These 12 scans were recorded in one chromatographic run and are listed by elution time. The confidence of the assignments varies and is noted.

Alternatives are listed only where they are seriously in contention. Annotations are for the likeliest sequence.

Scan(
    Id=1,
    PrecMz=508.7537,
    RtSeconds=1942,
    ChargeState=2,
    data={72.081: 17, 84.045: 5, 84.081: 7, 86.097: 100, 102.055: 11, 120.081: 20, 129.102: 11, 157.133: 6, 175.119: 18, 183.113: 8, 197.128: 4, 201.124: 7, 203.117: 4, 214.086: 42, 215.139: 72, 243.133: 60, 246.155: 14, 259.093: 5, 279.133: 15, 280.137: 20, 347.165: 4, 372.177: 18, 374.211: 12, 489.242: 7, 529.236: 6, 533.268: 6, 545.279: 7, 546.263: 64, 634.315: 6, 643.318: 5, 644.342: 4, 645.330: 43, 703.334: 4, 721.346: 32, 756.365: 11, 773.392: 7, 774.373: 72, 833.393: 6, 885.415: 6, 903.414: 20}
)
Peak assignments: {"175.12": "y1", "246.16": "y2", "374.21": "y3", "489.24": "y4", "546.26": "y5", "645.33": "y6", "774.37": "y7", "903.41": "y8", "243.13": "b2", "372.18": "b3", "529.24": "y5-NH3", "756.37": "y7-H2O", "215.14": "a2", "259.09": "EE internal", "72.08": "imm. V", "84.05": "imm. E-H2O", "86.10": "imm. L/I", "102.06": "imm. E"}
Call: LEEVGN(+0.98)QAR
Certainty: 90%
Alternative assignments: LEEVGNQ(+0.98)AR, probability 10%
Positional isomers that this scan does not fully resolve.
Modified residues: deamidation on N6
Monoisotopic mass: 1015.4934 Da
Matched intensity: 71%
Backbone bonds with an ion: 8 of 8
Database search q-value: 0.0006

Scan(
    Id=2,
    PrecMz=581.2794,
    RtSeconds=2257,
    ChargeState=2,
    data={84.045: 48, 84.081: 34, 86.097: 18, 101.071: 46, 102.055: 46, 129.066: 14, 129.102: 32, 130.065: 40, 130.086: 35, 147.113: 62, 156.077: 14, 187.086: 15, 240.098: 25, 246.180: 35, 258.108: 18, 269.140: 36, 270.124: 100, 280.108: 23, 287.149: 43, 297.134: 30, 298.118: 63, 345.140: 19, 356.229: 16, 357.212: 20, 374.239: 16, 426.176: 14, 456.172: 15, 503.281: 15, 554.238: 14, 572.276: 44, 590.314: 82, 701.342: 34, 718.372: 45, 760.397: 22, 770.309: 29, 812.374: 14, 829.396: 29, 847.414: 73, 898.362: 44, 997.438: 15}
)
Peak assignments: {"147.11": "y1", "246.18": "y2", "374.24": "y3", "503.28": "y4", "590.31": "y5", "718.37": "y6", "847.41": "y7", "129.10": "y1-H2O", "130.09": "y1-NH3", "356.23": "y3-H2O", "357.21": "y3-NH3", "701.34": "y6-NH3", "829.40": "y7-H2O", "297.13": "b2-H2O", "298.12": "b2-NH3", "426.18": "b3-H2O", "554.24": "b4-H2O", "770.31": "b6-H2O", "898.36": "b7-H2O", "997.44": "b8-H2O", "101.07": "a1", "287.15": "a2", "572.28": "prec-H2O++", "240.10": "EQ-H2O internal", "258.11": "EQ internal", "345.14": "EQS internal", "84.05": "imm. E-H2O", "84.08": "imm. K-NH3", "102.06": "imm. E"}
Call: QWEQSEQVK
Certainty: 99%
Modified residues: none
Monoisotopic mass: 1160.5462 Da
Matched intensity: 77%
Backbone bonds with an ion: 7 of 8
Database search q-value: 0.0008

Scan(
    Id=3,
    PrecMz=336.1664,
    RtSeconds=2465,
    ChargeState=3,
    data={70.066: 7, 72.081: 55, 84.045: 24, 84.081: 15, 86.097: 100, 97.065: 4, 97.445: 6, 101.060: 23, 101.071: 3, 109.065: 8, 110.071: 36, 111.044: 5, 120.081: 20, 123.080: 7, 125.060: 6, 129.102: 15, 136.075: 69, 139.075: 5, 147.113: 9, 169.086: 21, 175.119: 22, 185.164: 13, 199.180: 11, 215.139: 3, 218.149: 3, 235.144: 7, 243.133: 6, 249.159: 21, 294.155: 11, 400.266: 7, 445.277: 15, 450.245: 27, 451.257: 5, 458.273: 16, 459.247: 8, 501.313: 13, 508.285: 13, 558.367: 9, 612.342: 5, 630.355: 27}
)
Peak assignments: {"175.12": "y1", "450.25": "y4", "294.16": "y5++", "101.07": "a1", "84.05": "imm. Q-NH3", "110.07": "imm. H", "120.08": "imm. F"}
Call: QGSFHGAFR
Certainty: 55%

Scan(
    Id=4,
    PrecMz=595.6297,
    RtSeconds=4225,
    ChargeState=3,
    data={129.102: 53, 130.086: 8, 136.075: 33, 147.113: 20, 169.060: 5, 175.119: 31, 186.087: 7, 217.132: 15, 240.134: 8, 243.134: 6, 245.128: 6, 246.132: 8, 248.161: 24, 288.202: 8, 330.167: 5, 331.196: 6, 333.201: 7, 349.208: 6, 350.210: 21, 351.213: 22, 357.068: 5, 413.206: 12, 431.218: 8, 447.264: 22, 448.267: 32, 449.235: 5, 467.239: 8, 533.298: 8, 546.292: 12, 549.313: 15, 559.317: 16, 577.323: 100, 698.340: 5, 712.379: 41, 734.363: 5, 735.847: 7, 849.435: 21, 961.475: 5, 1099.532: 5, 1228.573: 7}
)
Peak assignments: {"175.12": "y1", "549.31": "y4", "712.38": "y5", "849.44": "y6", "1099.53": "y8", "1228.57": "y9", "735.85": "y11++", "186.09": "b2", "169.06": "b2-NH3", "136.08": "imm. Y"}
Call: GQKLEESYHYQVFR selected as M+1
Certainty: 99%
Modified residues: none
Monoisotopic mass: 1782.8689 Da
Matched intensity: 27%
Backbone bonds with an ion: 8 of 13
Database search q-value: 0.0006

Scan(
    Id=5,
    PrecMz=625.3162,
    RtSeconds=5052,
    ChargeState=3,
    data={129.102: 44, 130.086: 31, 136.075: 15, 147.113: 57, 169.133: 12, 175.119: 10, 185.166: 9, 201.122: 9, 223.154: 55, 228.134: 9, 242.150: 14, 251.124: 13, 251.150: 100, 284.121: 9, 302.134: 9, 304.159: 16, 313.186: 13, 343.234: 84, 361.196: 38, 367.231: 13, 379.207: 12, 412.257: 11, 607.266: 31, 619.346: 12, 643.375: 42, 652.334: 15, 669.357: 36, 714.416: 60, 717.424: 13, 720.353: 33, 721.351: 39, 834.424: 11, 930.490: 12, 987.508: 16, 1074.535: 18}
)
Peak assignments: {"147.11": "y1", "343.23": "y3", "643.38": "y6", "714.42": "y7", "930.49": "y9", "987.51": "y10", "1074.54": "y11", "313.19": "b3", "412.26": "b4", "669.36": "b6", "129.10": "y1-H2O", "130.09": "y1-NH3", "652.33": "b6-NH3", "228.13": "VQ internal"}
Call: QALVQEMSGSEASNVPVK
Certainty: 99%
Modified residues: none
Monoisotopic mass: 1872.9251 Da
Matched intensity: 49%
Backbone bonds with an ion: 10 of 17
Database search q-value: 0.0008

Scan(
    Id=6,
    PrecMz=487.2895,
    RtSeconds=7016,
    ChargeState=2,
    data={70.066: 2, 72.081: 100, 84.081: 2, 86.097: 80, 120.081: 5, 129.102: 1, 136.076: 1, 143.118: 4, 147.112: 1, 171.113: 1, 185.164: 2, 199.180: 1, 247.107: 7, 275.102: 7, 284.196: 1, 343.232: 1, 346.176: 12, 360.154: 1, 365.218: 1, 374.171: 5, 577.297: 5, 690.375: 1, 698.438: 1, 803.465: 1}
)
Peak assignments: {"147.11": "y1", "365.22": "y3", "577.30": "y5", "690.38": "y6", "803.47": "y7", "171.11": "b2", "284.20": "b3", "129.10": "y1-H2O", "143.12": "a2", "360.15": "PDF internal", "70.07": "imm. P", "84.08": "imm. K-NH3", "86.10": "imm. L/I", "120.08": "imm. F"}
Call: GIIIPDFAK
Certainty: 85%
Modified residues: none
Monoisotopic mass: 972.5644 Da
Matched intensity: 43%
Backbone bonds with an ion: 5 of 8
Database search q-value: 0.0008

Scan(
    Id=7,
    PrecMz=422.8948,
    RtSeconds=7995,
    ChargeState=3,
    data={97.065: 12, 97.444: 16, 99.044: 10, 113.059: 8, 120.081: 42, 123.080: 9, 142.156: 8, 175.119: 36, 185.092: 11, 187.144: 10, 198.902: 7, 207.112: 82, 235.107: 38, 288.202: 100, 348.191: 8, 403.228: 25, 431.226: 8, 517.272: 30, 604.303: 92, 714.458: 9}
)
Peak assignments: {"175.12": "y1", "288.20": "y2", "403.23": "y3", "517.27": "y4", "604.30": "y5", "235.11": "b2", "348.19": "b3", "431.23": "b4-H2O", "207.11": "a2", "120.08": "imm. F"}
Call: SFITTLSNDLR
Certainty: 99%
Modified residues: none
Monoisotopic mass: 1265.6616 Da
Matched intensity: 82%
Backbone bonds with an ion: 7 of 10
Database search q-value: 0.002

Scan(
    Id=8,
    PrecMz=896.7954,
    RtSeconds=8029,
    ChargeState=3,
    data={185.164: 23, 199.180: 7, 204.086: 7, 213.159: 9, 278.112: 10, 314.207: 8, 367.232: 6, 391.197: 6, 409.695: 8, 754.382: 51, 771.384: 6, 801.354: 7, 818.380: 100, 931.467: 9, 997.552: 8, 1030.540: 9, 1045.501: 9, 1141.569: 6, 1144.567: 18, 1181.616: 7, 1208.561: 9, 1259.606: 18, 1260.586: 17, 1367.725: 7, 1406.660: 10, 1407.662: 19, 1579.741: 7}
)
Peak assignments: {"818.38": "y7", "409.70": "y7++", "931.47": "y8", "1045.50": "y9", "1208.56": "y10", "754.38": "y12++", "997.55": "b9", "1367.73": "b12", "801.35": "y7-NH3", "1144.57": "y10-CH4SO", "1141.57": "b20-H2O++", "199.18": "a2", "278.11": "YN internal", "391.20": "IYN internal"}
Call: LLKPESELSPSWIYNLPGM(+15.99)QQNK
Certainty: 65%
Alternative assignments: LLKPESELSPSWIYNLP(+15.99)GMQQNK, probability 25%
Positional isomers that this scan does not fully resolve.

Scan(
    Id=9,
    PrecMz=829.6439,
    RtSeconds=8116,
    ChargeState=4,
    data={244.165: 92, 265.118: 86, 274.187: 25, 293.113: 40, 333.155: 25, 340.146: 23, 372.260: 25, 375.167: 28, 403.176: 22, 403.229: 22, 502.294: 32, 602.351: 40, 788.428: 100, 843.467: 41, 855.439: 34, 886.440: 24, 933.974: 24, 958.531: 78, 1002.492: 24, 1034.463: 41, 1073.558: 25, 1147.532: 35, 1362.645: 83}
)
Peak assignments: {"244.17": "y2", "372.26": "y3", "602.35": "y5", "788.43": "y6", "958.53": "y8", "1073.56": "y9", "1362.65": "y11", "293.11": "b2", "1034.46": "b8", "1147.53": "b9", "265.12": "a2", "333.16": "FGQ internal", "403.18": "C(+57.02)NK internal"}
Call: YEC(+57.02)NKPLELFGQVEVM(+15.99)C(+57.02)EN(+0.98)GIWTEKPK
Certainty: 80%
Alternative assignments: YEC(+57.02)NKPLELFGQVEVM(+15.99)C(+57.02)ENGIWTEKPK selected as M+1, probability 10%
The extra dalton could be deamidation or an isotope peak.

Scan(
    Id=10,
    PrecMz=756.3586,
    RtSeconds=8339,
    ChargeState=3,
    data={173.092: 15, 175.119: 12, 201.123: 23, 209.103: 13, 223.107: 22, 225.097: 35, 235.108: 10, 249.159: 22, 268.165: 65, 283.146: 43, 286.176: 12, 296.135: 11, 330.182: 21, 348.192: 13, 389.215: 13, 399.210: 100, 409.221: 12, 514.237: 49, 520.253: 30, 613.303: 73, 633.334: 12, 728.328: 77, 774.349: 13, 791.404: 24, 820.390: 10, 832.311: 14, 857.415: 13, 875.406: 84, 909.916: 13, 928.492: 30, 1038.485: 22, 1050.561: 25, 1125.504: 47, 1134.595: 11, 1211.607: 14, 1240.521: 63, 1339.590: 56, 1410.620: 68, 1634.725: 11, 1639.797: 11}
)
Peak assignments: {"175.12": "y1", "399.21": "y3", "514.24": "y4", "613.30": "y5", "728.33": "y6", "875.41": "y7", "1125.50": "y9", "1240.52": "y10", "1339.59": "y11", "1410.62": "y12", "774.35": "y13++", "1634.73": "y14", "909.92": "y16++", "173.09": "b2", "286.18": "b3", "928.49": "b9", "268.17": "b3-H2O", "1211.61": "b12-H2O", "1038.49": "b19-NH3++", "201.12": "LS internal", "209.10": "HA internal", "225.10": "SH internal", "235.11": "YA internal", "296.14": "SHA internal", "348.19": "LYA internal", "409.22": "ALSH internal"}
Call: ATLYALSHAVN(+0.98)SYFDVDHSR
Certainty: 99%
Modified residues: deamidation on N11
Monoisotopic mass: 2266.0655 Da
Matched intensity: 78%
Backbone bonds with an ion: 15 of 19
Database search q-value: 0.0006

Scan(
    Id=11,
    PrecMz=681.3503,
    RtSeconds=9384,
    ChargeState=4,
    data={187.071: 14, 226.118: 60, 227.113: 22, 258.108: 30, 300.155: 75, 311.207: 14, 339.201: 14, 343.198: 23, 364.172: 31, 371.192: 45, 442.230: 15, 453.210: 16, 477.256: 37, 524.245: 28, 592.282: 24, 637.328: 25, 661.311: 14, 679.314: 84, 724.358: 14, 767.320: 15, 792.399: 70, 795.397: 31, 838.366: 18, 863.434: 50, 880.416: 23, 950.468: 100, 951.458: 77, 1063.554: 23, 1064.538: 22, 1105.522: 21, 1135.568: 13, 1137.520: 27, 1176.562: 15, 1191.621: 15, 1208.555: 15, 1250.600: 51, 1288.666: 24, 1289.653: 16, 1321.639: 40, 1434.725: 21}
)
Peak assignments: {"227.11": "y2", "364.17": "y3", "477.26": "y4", "592.28": "y5", "679.31": "y6", "792.40": "y7", "863.43": "y8", "950.47": "y9", "1063.55": "y10", "1191.62": "y12", "1288.67": "y13", "300.16": "b3", "371.19": "b4", "1321.64": "b14", "1434.73": "b15", "343.20": "a4", "187.07": "AD internal", "226.12": "PGA internal", "258.11": "ADA internal", "339.20": "LPGA internal", "453.21": "SDLH internal"}
Call: IADALASAAGHLDDLPGALSALSDLHAH
Certainty: 99%
Modified residues: none
Monoisotopic mass: 2721.3722 Da
Matched intensity: 64%
Backbone bonds with an ion: 14 of 27
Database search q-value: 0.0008

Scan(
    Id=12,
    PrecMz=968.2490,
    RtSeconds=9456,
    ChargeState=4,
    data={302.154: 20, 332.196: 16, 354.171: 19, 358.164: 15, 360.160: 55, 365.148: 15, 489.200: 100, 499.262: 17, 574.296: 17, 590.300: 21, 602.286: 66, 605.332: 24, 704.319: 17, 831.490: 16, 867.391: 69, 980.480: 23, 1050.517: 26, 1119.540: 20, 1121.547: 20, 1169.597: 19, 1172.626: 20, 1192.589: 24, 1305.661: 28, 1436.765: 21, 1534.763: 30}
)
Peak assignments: {"590.30": "y5", "704.32": "y6", "867.39": "y7", "980.48": "y8", "1050.52": "y17++", "1169.60": "y19++", "360.16": "b3", "489.20": "b4", "602.29": "b5", "1121.55": "b9", "1192.59": "b10", "1305.66": "b11", "1436.77": "b24-NH3++"}
Call: MVEEIVKYEALLLTHETSIRYLQEIYNSNNQK selected as M+1
Certainty: 80%
Alternative assignments: MVEEIVKYEALLLTHETSIRYLQ(+0.98)EIYNSNNQK, probability 10%
The extra dalton could be deamidation or an isotope peak.

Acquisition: Enzyme used for proteolysis: trypsin. Instrument of acquisition: Q Exactive Plus.